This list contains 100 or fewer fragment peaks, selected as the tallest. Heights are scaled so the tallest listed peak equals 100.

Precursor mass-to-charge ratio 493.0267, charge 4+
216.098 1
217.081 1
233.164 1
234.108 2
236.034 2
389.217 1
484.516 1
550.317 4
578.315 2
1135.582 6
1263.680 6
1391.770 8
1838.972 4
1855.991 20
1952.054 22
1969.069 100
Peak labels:
1135.582: y9
1263.680: y10
1391.770: y11
578.315: b5
550.317: a5
Peptide candidates: {"HRNGIKKPRSQRYESL": 0.60}
Precursor neutral mass: 1968.078 Da

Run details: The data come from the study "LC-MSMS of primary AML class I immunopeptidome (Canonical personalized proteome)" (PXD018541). Source species: Homo sapiens. Enzyme: none (no digestion step). Instrument used: Q Exactive HF.